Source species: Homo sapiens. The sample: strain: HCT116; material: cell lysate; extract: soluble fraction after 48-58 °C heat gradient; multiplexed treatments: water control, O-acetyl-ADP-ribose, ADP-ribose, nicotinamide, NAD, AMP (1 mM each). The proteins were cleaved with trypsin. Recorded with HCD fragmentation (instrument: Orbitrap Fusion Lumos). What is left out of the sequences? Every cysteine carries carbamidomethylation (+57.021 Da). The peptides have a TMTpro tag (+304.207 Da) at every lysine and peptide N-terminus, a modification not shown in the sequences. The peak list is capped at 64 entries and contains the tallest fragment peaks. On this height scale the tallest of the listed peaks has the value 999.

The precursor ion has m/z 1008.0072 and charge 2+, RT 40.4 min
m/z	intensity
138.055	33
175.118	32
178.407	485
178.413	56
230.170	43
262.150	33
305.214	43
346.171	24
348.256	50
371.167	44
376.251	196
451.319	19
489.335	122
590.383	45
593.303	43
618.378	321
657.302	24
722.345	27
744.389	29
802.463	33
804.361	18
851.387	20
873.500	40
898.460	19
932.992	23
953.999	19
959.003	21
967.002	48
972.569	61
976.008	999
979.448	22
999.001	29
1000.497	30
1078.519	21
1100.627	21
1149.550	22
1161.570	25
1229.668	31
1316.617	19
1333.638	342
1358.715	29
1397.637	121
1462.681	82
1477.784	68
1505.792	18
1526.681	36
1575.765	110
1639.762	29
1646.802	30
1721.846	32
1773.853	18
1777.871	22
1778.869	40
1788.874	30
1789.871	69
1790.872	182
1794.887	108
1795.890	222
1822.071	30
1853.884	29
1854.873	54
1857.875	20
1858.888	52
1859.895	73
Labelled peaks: y1 = 175.118; y2 = 262.150; y5 = 657.302; y12 = 1397.637; y13 = 1526.681; y14 = 1639.762; b1 = 376.251; b2 = 489.335; b3 = 618.378; b5 = 802.463; b6 = 873.500; b7 = 972.569; b8 = 1100.627; b9 = 1229.668; b10 = 1358.715; b11 = 1505.792; y3-NH3 = 346.171; y5-CH4SO = 593.303; y6-CH4SO = 722.345; y7-CH4SO = 851.387; y8-CH4SO = 979.448; y9-CH4SO = 1078.519; y10-CH4SO = 1149.550; y12-CH4SO = 1333.638; y13-CH4SO = 1462.681; y14-CH4SO = 1575.765; a1 = 348.256; a3 = 590.383; a11 = 1477.784; parent-CH4SO(2+) = 976.008; parent-H2O(2+) = 999.001; whole tag = 305.214
Candidates, best first:
* ALEPSAVQEEFM(ox)TSR 99%
Modified residues: oxidation on M12 | Elemental formula: C80[13C]7H140N20[15N]2O30S | Calculated mass: 2014.0002 Da | Explained intensity: 61% | Bonds covered: 12 of 14 | From protein: DNA polymerase subunit gamma-1 (POLG, P54098) | Precursor neutral mass: 2014.000 Da | Order taken from the database: P4-S5, M12-T13